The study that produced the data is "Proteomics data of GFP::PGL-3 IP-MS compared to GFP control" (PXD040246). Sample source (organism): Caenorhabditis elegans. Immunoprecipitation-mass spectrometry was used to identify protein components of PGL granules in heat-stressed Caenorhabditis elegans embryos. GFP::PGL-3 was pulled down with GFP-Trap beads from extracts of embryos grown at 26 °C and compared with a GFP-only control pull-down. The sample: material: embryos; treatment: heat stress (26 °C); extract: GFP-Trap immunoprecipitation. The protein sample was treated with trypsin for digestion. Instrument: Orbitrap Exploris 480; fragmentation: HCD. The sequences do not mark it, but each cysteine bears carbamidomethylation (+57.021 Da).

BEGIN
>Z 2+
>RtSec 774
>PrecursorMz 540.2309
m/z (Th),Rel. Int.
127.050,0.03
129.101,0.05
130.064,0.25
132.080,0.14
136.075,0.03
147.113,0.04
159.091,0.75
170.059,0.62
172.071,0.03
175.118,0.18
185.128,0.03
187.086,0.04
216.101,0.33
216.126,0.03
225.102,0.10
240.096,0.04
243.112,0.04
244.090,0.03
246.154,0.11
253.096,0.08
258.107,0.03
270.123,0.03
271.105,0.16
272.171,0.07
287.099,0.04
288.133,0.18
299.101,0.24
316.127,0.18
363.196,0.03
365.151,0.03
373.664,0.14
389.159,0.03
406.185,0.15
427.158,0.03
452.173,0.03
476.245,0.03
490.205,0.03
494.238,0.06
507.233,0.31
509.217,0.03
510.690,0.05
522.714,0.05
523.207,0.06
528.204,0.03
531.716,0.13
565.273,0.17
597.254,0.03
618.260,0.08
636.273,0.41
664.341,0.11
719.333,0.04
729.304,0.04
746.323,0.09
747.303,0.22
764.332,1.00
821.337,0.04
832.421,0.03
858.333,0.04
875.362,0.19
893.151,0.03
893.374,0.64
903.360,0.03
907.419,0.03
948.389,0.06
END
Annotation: 175.12 y1; 246.15 y2; 406.19 y3; 507.23 y4; 636.27 y5; 764.33 y6; 893.37 y7; 316.13 b2; 389.16 y3-NH3; 490.21 y4-NH3; 618.26 y5-H2O; 746.32 y6-H2O; 747.30 y6-NH3; 373.66 y6-H2O++; 875.36 y7-H2O; 427.16 b3-NH3; 288.13 a2; 531.72 parent-NH3++; 240.10 internal EQ-H2O; 258.11 internal EQ; 159.09 Imm-W
Matches: {"WEQETCAR": 0.99}
Mods: only the fixed ones | Elemental formula: C44H66N14O16S | Monoisotopic mass: 1078.4502 Da | Error: -2.7 ppm | Intensity explained: 59% | Bond coverage: 7 of 7 | Source protein: Zinc metalloproteinase nas-34 (hch-1, Q21059) | Residues: 160-167 | Protein's organism: Caenorhabditis elegans | Neutral mass: 1078.447 Da | Residues whose order the peaks leave open: none